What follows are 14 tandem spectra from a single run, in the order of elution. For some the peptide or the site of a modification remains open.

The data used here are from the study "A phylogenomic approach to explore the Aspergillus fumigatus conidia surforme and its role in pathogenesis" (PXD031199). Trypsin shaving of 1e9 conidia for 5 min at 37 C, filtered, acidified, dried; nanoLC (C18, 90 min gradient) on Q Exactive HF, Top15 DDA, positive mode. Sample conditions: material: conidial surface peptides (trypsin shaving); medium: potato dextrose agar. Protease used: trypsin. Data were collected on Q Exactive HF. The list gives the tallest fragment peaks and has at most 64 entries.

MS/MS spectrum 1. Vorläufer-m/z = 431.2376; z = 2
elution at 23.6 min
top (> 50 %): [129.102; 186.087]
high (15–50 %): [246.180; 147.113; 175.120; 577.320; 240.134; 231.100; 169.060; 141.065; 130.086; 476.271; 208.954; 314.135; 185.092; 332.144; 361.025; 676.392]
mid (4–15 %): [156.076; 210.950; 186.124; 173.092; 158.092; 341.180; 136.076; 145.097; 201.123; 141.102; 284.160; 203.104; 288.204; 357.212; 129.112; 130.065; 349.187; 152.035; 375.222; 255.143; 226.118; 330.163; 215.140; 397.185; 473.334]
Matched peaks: y1-H2O+ (129.102); y1-NH3+ (130.086); y1+ (147.113); a2+ (158.092); b2-NH3+ (169.060); b2+ (186.087); y2+ (246.180); int. TTE-H2O (314.135); int. TEV (330.163); int. TTE (332.144); y3-H2O+ (357.212); y3+ (375.222); y4+ (476.271); y5+ (577.320); y6+ (676.392)
Top hit: ANVTTEVK (confidence 99%)
Precursor error: +0.3 ppm | Cleavage: one end was not made by the enzyme

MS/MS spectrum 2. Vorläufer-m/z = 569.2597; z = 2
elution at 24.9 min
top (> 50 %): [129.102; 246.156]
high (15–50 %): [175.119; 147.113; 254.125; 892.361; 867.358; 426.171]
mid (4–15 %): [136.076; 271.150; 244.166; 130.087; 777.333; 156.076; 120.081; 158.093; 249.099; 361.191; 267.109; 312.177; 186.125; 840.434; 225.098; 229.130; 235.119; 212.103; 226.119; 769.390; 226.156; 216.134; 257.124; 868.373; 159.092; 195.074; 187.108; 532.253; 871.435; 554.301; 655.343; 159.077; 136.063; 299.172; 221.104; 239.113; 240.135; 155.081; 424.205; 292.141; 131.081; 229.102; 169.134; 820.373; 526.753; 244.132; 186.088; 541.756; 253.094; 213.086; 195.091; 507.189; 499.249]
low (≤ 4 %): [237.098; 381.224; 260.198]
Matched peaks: Imm-Y (136.076); y1-NH3+ (158.093); y1+ (175.119); y2-NH3+ (229.130); y2+ (246.156); b2-NH3+ (254.125); b2+ (271.150); b4+ (499.249); int. PMYD (507.189); b6+ (777.333); y7+ (867.358); b7+ (892.361)
Top hit: NRPMYDDAR (confidence 99%)
Precursor error: +1.4 ppm

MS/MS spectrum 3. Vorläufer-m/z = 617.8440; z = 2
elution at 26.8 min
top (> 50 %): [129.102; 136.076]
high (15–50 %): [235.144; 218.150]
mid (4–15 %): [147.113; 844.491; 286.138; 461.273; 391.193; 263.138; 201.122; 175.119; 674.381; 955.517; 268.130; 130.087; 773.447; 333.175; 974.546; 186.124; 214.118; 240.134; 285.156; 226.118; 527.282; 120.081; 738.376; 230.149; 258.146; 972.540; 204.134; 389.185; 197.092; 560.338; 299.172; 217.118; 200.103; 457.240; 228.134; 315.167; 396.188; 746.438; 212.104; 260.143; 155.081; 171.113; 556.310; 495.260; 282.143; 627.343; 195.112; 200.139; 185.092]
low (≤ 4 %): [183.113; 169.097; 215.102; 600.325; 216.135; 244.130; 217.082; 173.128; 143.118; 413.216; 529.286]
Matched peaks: y1-H2O+ (129.102); y1-NH3+ (130.087); Imm-Y (136.076); int. AV-CO (143.118); y1+ (147.113); int. AV (171.113); int. VN-CO (186.124); int. QA (200.103); y2-H2O+ (200.139); y2-NH3+ (201.122); int. VN (214.118); int. KD-CO (216.135); y2+ (218.150); int. VQ (228.134); a2+ (235.144); int. KD (244.130); b2+ (263.138); int. AVN (285.156); int. VQA (299.172); y3-H2O+ (315.167); y3+ (333.175); b3+ (391.193); int. QAVN (413.216); int. NVKD (457.240); y4+ (461.273); y5+ (560.338); y6+ (674.381); y7+ (773.447); y8+ (844.491); y9-NH3+ (955.517); y9+ (972.540)
Top hit: YVQAVNVKDAK (confidence 99%)
Precursor error: +1.4 ppm | Cleavage: one end was not made by the enzyme

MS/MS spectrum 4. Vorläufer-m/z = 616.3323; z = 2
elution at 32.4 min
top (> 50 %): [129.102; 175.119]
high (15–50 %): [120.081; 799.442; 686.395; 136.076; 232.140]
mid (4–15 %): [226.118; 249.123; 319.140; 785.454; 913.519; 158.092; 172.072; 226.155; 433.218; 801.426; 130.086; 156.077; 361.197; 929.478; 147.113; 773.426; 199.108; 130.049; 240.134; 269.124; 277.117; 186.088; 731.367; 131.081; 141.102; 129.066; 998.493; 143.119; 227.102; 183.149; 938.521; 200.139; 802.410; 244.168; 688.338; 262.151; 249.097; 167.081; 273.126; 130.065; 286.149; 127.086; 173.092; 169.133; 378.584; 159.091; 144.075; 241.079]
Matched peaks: Imm-F (120.081); y1-NH3+ (158.092); y1+ (175.119); a2+ (249.123); b2+ (277.117); y2-NH3+ (286.149); b3+ (433.218); b6+ (688.338); a7+ (773.426); y7+ (799.442); b7+ (801.426); b8+ (929.478); y8-NH3+ (938.521)
Top hit: FERPSAIQQR (confidence 99%)
Precursor error: +2.5 ppm | Cleavage: one end was not made by the enzyme

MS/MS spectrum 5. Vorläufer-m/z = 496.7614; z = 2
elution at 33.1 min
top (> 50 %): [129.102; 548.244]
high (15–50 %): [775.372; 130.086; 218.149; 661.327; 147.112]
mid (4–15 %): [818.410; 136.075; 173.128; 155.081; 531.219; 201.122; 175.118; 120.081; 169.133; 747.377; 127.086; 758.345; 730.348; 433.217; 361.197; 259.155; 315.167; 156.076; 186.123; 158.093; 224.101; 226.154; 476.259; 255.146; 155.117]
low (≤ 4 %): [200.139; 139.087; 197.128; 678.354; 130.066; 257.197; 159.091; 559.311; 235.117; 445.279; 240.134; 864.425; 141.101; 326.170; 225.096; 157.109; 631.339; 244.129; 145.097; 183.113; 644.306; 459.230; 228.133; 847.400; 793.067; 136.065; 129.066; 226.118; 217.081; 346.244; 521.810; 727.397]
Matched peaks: Imm-F (120.081); y1-H2O+ (129.102); y1-NH3+ (130.086); y1+ (147.112); y2-H2O+ (200.139); y2-NH3+ (201.122); y2+ (218.149); int. LN (228.133); y3-NH3+ (315.167); b3+ (433.217); y4+ (445.279); b4-NH3+ (531.219); b4+ (548.244); b5-NH3+ (644.306); b5+ (661.327); a6+ (747.377); b6-NH3+ (758.345); b6+ (775.372)
Top hit: RFEDLNAK (confidence 99%)
Precursor error: -0.4 ppm | Cleavage: one end was not made by the enzyme

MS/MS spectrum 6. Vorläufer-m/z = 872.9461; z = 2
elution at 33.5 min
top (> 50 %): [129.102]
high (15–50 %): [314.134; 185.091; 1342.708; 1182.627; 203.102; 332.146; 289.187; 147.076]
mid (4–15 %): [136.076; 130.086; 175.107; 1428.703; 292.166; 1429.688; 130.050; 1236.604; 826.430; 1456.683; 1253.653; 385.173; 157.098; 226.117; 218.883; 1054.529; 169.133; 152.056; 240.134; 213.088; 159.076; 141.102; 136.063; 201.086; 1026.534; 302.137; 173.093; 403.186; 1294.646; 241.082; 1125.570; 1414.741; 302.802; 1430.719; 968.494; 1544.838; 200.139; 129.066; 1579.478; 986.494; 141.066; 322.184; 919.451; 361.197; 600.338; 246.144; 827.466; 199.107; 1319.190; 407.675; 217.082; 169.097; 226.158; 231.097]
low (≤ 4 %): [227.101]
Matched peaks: Imm-Y (136.076); a2+ (175.107); b2-H2O+ (185.091); b2+ (203.102); y3+ (289.187); b3-H2O+ (314.134); b3+ (332.146); b4-H2O+ (385.173); b4+ (403.186); b8+ (826.430); y9+ (919.451); b12+ (1236.604); y13+ (1342.708); a14+ (1428.703); b14+ (1456.683)
Top hit: TTEAPVARPSPEGYKAA (confidence 80%); else something else (confidence 20%)

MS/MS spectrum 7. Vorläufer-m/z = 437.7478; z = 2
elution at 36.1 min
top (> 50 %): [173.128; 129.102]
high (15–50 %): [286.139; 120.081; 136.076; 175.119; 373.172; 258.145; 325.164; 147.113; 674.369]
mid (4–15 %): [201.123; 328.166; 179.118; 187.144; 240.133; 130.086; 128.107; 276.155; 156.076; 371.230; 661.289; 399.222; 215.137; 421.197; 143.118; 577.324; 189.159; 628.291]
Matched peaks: y1-H2O+ (129.102); y1-NH3+ (130.086); y1+ (147.113); a2+ (173.128); b2+ (201.123); y2-H2O+ (258.145); y2+ (276.155); int. LDG (286.139); y3-H2O+ (371.230); b4+ (373.172); int. LDGI (399.222); y6+ (674.369)
Top hit: SLDGIIEK (confidence 75%); else something else (confidence 25%)

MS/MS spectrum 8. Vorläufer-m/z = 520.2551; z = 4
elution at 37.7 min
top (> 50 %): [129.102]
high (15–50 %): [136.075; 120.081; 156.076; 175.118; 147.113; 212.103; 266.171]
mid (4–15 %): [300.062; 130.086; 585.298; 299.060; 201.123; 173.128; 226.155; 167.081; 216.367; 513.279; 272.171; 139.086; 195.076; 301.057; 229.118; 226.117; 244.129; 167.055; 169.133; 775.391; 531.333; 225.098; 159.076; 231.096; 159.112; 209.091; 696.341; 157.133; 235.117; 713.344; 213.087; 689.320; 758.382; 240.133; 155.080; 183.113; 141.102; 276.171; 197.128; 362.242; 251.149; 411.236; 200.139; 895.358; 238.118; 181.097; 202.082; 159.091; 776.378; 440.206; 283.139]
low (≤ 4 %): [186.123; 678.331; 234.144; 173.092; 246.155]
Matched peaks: y1+ (175.118); a2+ (201.123); b2+ (229.118); y4++ (266.171); b4+ (440.206); y8++ (513.279); y4+ (531.333); y12++ (713.344); y6-NH3+ (758.382)
Top hit: IDNPNVGNNDHLEDSRIR (confidence 85%); else something else (confidence 15%)
Precursor error: -1.2 ppm | Cleavage: one end was not made by the enzyme

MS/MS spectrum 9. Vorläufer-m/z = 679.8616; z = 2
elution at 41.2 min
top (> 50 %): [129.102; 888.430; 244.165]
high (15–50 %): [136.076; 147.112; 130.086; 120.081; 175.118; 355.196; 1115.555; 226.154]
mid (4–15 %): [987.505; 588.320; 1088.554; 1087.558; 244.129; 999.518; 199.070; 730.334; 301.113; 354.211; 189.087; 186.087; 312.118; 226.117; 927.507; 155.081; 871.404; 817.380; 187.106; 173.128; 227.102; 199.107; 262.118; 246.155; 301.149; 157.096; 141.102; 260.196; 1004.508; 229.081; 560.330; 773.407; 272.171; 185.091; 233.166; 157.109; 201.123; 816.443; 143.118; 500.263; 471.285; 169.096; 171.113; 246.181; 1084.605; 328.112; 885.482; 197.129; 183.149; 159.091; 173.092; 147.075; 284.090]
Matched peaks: Imm-F (120.081); y1-H2O+ (129.102); y1-NH3+ (130.086); y1+ (147.112); y2-H2O+ (226.154); y2+ (244.165); int. GQD (301.113); y3-H2O+ (354.211); y3-NH3+ (355.196); y4+ (471.285); a5+ (560.330); b5+ (588.320); b7+ (773.407); b8-NH3+ (871.404); b8+ (888.430); b9+ (987.505); a10+ (1087.558); y10+ (1088.554); b10+ (1115.555)
Top hit: RNFGIGQDVQPK (confidence 99%)
Precursor error: -1.2 ppm | Cleavage: one end was not made by the enzyme

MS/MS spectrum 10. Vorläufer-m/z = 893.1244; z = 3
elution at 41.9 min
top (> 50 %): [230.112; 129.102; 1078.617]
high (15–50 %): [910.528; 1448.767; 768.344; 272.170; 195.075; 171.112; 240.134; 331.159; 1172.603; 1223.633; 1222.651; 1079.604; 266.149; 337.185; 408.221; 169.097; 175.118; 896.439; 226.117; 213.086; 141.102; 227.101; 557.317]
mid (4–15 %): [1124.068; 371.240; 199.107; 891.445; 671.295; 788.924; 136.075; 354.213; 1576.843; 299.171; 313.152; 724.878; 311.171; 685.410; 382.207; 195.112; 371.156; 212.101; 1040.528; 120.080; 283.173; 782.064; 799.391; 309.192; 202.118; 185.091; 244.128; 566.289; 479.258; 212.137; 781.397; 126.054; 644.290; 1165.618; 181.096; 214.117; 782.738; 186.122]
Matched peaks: int. PA-CO (141.102); int. PA (169.097); int. TP-CO (171.112); y1+ (175.118); int. TP-H2O (181.096); int. SP (185.091); y3++ (186.122); int. PP (195.112); int. TP (199.107); a2+ (202.118); b2-H2O+ (212.101); b2-NH3+ (213.086); int. AAA (214.117); int. PQ (226.117); int. PE (227.101); b2+ (230.112); int. PAA (240.134); int. DK (244.128); int. PPA (266.149); y2+ (272.170); int. PAAA (311.171); b3-H2O+ (313.152); b3+ (331.159); int. PPAA (337.185); y3-NH3+ (354.213); int. PEGS (371.156); y3+ (371.240); int. PAAAA (382.207); int. PPAAA (408.221); int. PPAAAA (479.258); y4+ (557.317); y5+ (685.410); y13++ (724.878); y23+++ (782.064); y14++ (788.924); b10+ (896.439); y7+ (910.528); y9+ (1078.617); y22++ (1124.068); y23++ (1172.603); y11+ (1222.651); y13+ (1448.767); y14+ (1576.843)
Top hit: TQTPPAAAASSDKPEGSPAPQKWVPR at M+3 (confidence 99%)

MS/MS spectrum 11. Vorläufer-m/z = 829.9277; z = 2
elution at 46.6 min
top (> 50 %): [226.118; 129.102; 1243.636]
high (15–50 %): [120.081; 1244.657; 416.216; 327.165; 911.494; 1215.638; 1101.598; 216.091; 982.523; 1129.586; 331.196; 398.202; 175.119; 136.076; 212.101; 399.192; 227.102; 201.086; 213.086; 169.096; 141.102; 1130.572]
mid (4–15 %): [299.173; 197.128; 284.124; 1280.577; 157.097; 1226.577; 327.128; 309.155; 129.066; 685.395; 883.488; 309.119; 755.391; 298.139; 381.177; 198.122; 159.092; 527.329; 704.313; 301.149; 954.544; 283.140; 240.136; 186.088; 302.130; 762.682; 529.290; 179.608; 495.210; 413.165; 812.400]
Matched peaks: Imm-F (120.081); int. PEA (298.139); y3-H2O+ (301.149); y3-NH3+ (302.130); int. PQT-H2O (309.155); int. PQT (327.165); y4-H2O+ (398.202); y4-NH3+ (399.192); y4+ (416.216); b5+ (527.329); b7+ (685.395); b9+ (911.494); b10+ (982.523); a11+ (1101.598); b11+ (1129.586); a12+ (1215.638); b12+ (1243.636)
Top hit: GLTVRGTPEAFNPQTA (confidence 90%)
Precursor error: -0.9 ppm | Cleavage: one end was not made by the enzyme

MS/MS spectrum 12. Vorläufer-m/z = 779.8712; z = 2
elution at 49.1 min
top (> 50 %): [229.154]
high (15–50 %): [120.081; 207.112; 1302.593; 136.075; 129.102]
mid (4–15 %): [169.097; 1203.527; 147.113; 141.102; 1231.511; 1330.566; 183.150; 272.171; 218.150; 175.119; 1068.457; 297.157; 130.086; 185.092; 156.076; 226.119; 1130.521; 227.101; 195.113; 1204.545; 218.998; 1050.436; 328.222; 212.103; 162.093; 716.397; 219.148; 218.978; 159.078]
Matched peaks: Imm-Y (136.075); y2+ (229.154); y3+ (328.222); b10-H2O+ (1050.436); b10+ (1068.457); a11+ (1203.527); b11+ (1231.511)
Top hit: GDTTTYDRGTYVPL (confidence 60%); else something else (confidence 40%)

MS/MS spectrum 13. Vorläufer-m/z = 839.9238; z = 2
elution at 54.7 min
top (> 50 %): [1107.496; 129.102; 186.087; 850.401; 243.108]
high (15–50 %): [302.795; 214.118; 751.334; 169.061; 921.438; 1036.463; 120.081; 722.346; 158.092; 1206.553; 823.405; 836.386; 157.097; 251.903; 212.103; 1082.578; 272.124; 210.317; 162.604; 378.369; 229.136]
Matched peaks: int. NAG (243.108); b3+ (272.124); b7+ (751.334); b8+ (850.401); b9+ (921.438); b10+ (1036.463); b11+ (1107.496)
Top hit: DGVNVEHVADAVNAGVL (confidence 90%)
Precursor error: +0.5 ppm | Cleavage: one end was not made by the enzyme

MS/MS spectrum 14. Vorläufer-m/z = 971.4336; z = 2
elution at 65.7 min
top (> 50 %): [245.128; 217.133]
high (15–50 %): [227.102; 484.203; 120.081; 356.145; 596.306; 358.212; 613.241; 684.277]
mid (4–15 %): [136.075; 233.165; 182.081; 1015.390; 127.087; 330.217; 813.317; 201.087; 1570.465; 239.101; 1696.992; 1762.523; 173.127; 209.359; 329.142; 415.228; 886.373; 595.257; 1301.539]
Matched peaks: Imm-F (120.081); Imm-Y (136.075); y1+ (182.081); y2+ (239.101); y5+ (596.306); b8+ (886.373); b9+ (1015.390)
Top hit: AMPEEQEAEMSLPFIGY (confidence 90%)
Precursor error: -0.5 ppm | Cleavage: one end was not made by the enzyme